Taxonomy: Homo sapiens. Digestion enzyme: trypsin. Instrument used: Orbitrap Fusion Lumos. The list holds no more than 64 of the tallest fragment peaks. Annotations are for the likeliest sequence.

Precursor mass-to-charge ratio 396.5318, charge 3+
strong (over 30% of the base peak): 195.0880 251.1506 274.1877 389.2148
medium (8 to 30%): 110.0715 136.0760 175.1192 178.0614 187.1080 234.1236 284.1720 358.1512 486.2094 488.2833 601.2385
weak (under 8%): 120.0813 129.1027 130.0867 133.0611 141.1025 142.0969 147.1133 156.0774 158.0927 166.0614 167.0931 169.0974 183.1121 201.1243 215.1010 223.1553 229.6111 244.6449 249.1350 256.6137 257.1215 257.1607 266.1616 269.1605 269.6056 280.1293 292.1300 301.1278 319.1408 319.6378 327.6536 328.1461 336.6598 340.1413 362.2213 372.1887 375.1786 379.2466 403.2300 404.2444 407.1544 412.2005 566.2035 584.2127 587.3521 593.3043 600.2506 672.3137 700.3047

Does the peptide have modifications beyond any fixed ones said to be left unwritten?
Yes, the following: deamidation on N5.

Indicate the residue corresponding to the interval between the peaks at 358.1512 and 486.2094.
With a residue mass of 128.0586, glutamine (Q) matches the gap of 128.0582.

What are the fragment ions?
110.0715: Imm-H; 136.0760: Imm-Y; 158.0927: y(1)-NH3; 167.0931: a(2); 175.1192: y(1); 187.1080: N[Deamidated]V-CO internal; 195.0880: b(2); 215.1010: N[Deamidated]V internal; 244.6449: y(4) 2+; 257.1607: y(2)-NH3; 274.1877: y(2); 292.1300: YQ internal; 301.1278: HY internal; 340.1413: b(3)-H2O; 358.1512: b(3); 372.1887: y(3)-NH3; 389.2148: y(3); 407.1544: YQN[Deamidated] internal; 486.2094: b(4); 488.2833: y(4); 584.2127: b(5)-NH3; 587.3521: y(5); 601.2385: b(5); 672.3137: a(6); 700.3047: b(6)

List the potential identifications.
1. GHYQN[Deamidated]VVDVR (very likely)

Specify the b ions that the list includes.
b2, b3, b4, b5 and b6.